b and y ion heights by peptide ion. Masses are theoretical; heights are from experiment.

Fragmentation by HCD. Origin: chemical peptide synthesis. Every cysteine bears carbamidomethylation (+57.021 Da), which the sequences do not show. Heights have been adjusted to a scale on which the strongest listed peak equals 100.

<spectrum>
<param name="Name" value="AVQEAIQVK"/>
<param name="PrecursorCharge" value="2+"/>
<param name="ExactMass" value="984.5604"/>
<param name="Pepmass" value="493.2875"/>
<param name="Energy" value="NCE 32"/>
<moz>147.113 171.113 244.166 246.181 279.684 299.171 374.240 408.235 428.214 457.769 487.324 499.251 558.361 687.404 815.462</moz>
<rel_int>36 95 7 43 7 29 79 19 14 5 52 7 90 100 95</rel_int>
<ann>"y1" "b2" "y4 2+" "y2" "y5 2+" "b3" "y3" "y7 2+" "b4" "y8 2+" "y4" "b5" "y5" "y6" "y7"</ann>
</spectrum>

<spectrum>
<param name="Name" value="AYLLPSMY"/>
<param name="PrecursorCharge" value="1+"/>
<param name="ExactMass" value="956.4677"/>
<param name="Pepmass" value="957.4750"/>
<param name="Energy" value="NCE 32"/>
<moz>182.081 235.108 313.122 348.192 400.154 461.276 497.206 610.291</moz>
<rel_int>7 100 39 92 11 4 90 11</rel_int>
<ann>"y1" "b2" "y2" "b3" "y3" "b4" "y4" "y5"</ann>
</spectrum>

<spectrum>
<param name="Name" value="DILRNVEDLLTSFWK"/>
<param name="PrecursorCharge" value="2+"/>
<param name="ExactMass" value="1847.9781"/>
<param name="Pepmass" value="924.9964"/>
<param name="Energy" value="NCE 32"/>
<moz>147.113 229.118 333.192 342.202 420.732 478.246 480.261 498.303 505.271 534.788 567.293 591.330 612.346 641.854 668.340 685.370 711.415 754.399 781.424 810.941 840.457 851.944 867.483 894.508 955.484 1009.535 1068.568 1138.578 1181.652 1282.700 1351.689 1369.732 1516.801 1702.880</moz>
<rel_int>34 11 100 3 1 18 29 8 3 24 27 13 5 13 25 1 8 2 9 3 21 11 22 19 88 6 53 4 28 12 22 18 41 9</rel_int>
<ann>"y1" "b2" "y2" "b3" "b7 2+" "b8 2+" "y3" "b4" "y8 2+" "b9 2+" "y4" "b10 2+" "b5" "b11 2+" "y5" "b12 2+" "b6" "y12 2+" "y6" "y13 2+" "b7" "b14 2+" "y14 2+" "y7" "b8" "y8" "b9" "y9" "b10" "b11" "y11" "b12" "b13" "b14"</ann>
</spectrum>

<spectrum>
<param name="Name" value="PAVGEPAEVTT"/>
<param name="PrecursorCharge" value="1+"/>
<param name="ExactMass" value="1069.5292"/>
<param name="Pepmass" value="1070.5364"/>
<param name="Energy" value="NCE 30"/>
<moz>169.097 221.113 268.166 325.187 449.224 454.230 551.282 617.314 622.320 751.362 850.430 951.478</moz>
<rel_int>48 6 33 16 6 100 10 85 21 56 38 17</rel_int>
<ann>"b2" "y2" "b3" "b4" "y4" "b5" "b6" "y6" "b7" "b8" "b9" "b10"</ann>
</spectrum>

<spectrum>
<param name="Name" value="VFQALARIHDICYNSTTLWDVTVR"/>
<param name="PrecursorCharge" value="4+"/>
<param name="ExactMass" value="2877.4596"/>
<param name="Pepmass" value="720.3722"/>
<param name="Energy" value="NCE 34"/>
<moz>175.119 247.144 274.187 375.235 388.208 444.751 446.240 474.303 576.320 589.330 632.862 646.336 664.332 712.877 775.410 786.462 794.409 802.395 851.430 888.494 894.946 899.546 989.541 995.994 1036.605 1052.536 1090.589 1151.632 1264.716 1424.747</moz>
<rel_int>28 13 6 14 4 3 6 50 18 74 7 3 6 24 100 7 10 3 26 27 10 8 21 5 11 3 3 11 13 2</rel_int>
<ann>"y1" "b2" "y2" "y3" "y6 2+" "y7 2+" "b4" "y4" "b10 2+" "y5" "b11 2+" "y11 2+" "b17 3+" "b12 2+" "y6" "b7" "b13 2+" "b20 3+" "b14 2+" "y7" "b15 2+" "b8" "y8" "b17 2+" "b9" "b18 2+" "y9" "b10" "b11" "b12"</ann>
</spectrum>

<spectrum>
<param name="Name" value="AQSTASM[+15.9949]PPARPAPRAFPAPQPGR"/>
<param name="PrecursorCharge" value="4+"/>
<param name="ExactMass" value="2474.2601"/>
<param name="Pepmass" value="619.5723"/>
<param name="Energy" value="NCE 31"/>
<moz>175.119 200.103 287.135 554.305 595.001 644.012 673.023 673.679 681.375 696.702 722.394 730.385 759.395 768.391 891.997</moz>
<rel_int>1 23 3 1 7 4 17 11 2 19 2 24 100 1 1</rel_int>
<ann>"y1" "b2" "b3" "y5" "y17 3+" "y18 3+" "y19 3+" "b20 3+" "y13 2+" "y20 3+" "y7" "y21 3+" "y22 3+" "b15 2+" "y17 2+"</ann>
</spectrum>

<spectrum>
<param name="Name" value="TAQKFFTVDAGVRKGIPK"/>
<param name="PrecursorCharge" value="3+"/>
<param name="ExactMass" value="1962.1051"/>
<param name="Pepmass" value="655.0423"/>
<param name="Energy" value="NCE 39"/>
<moz>147.113 173.092 244.166 301.151 357.250 414.271 429.246 463.301 520.814 542.366 576.314 620.872 694.406 698.467 723.382 767.941 854.557 925.594 1040.621 1139.690 1240.737 1387.806 1534.874</moz>
<rel_int>43 29 100 12 3 2 4 12 3 3 9 7 6 4 3 7 12 25 25 14 12 4 5</rel_int>
<ann>"y1" "b2" "y2" "b3" "y3" "y4" "b4" "y9 2+" "y10 2+" "y5" "b5" "y12 2+" "y13 2+" "y6" "b6" "y14 2+" "y8" "y9" "y10" "y11" "y12" "y13" "y14"</ann>
</spectrum>

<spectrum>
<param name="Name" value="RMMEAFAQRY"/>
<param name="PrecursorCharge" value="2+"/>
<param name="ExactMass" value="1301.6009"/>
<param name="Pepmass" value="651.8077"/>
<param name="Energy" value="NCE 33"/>
<moz>182.081 288.149 310.138 338.182 383.672 419.189 466.241 537.278 548.232 561.271 619.269 684.346 755.383 766.337 837.375 884.426 965.433 1015.467 1146.507</moz>
<rel_int>32 8 3 14 6 19 8 16 62 85 74 20 60 100 77 30 57 51 59</rel_int>
<ann>"y1" "b2" "b5 2+" "y2" "b6 2+" "b3" "y3" "y4" "b4" "b9 2+" "b5" "y5" "y6" "b6" "b7" "y7" "b8" "y8" "y9"</ann>
</spectrum>

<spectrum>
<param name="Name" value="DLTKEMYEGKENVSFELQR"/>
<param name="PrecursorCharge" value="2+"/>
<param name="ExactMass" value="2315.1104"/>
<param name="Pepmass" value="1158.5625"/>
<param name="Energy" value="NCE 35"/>
<moz>175.119 229.118 303.178 330.166 416.262 458.261 534.239 545.304 587.304 625.330 692.373 718.344 779.405 878.473 992.516 1121.559</moz>
<rel_int>100 100 26 42 70 17 5 23 89 10 20 23 59 19 38 28</rel_int>
<ann>"y1" "b2" "y2" "b3" "y3" "b4" "b9 2+" "y4" "b5" "y10 2+" "y5" "b6" "y6" "y7" "y8" "y9"</ann>
</spectrum>

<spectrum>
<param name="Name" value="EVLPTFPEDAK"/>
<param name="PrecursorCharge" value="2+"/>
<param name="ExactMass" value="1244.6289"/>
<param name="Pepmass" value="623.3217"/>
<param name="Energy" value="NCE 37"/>
<moz>147.113 218.150 229.118 333.177 342.202 452.724 462.219 559.272 706.341 807.388 904.441 1017.525</moz>
<rel_int>6 24 60 17 2 13 5 100 34 24 38 3</rel_int>
<ann>"y1" "y2" "b2" "y3" "b3" "y8 2+" "y4" "y5" "y6" "y7" "y8" "y9"</ann>
</spectrum>

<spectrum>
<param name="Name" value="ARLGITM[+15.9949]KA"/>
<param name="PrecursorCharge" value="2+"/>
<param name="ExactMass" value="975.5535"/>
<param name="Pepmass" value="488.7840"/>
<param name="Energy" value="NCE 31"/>
<moz>218.150 228.146 306.695 341.230 365.185 380.213 398.251 444.260 453.266 466.233 511.335 612.383 749.423 759.418</moz>
<rel_int>64 12 7 4 12 7 12 5 50 12 70 100 9 96</rel_int>
<ann>"y2" "b2" "b6 2+" "b3" "y3" "b7 2+" "b4" "b8 2+" "y8 2+" "y4" "b5" "b6" "y7" "b7"</ann>
</spectrum>